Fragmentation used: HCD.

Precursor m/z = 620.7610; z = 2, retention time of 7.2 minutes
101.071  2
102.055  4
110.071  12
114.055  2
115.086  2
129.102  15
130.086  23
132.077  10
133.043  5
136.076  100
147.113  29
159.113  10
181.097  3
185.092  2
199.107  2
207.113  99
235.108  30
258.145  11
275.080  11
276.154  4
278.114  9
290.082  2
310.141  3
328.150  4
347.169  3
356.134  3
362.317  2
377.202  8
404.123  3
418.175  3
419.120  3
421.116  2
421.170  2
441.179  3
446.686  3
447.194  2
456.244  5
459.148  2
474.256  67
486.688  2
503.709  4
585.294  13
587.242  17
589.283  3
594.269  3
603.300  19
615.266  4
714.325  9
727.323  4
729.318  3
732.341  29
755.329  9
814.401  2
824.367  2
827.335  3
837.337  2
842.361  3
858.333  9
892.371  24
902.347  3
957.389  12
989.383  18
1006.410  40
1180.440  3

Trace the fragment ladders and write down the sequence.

Charge 2+ and m/z 620.7610 put the neutral mass of the precursor at 1239.507 Da.

y-ion ladder, read starting at the C-terminus, from H2O plus a proton (19.018):
y1 147.113: +128.095 = K
y2 276.154: +129.041 = E
y3 377.202: +101.048 = T
y4 474.256: +97.054 = P
y5 603.300: +129.044 = E
y6 732.341: +129.041 = E
y7 892.371: +160.030 = C(+57.02)
y8 1006.410: +114.039 = N
Final y -> MH+: 234.10 = possibly A + Y, or F + S, or H + P (order not shown)

Result: {234.10}NC(+57.02)EEPTEK, incomplete where a mass is shown.

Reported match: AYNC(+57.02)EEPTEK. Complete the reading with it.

The gap of 234.10 is AY, calculated 234.100.
The whole peptide comes to 1239.508 Da, against 1239.507 measured.

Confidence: confident
Peak annotations: Imm-Y 136.08 | a2+ 207.11 | y4+ 474.26 | y8+ 1006.41 | b2+ 235.11 | y1+ 147.11 | y6+ 732.34 | y7+ 892.37 | y1-NH3+ 130.09 | y5+ 603.30 | y8-NH3+ 989.38 | y1-H2O+ 129.10 | y5-H2O+ 585.29 | y2-H2O+ 258.15 | int. NC(+57.02) 275.08 | y6-H2O+ 714.33 | int. YN 278.11 | y3+ 377.20 | y4-H2O+ 456.24 | Imm-C(cam) 133.04 | y8++ 503.71 | y2+ 276.15 | int. EPT 328.15 | Imm-E 102.06 | int. EPT-H2O 310.14 | int. NC(+57.02)E 404.12 | int. PT-H2O 181.10 | int. C(+57.02)EE 419.12 | y7++ 446.69 | int. C(+57.02)E 290.08 | int. PT 199.11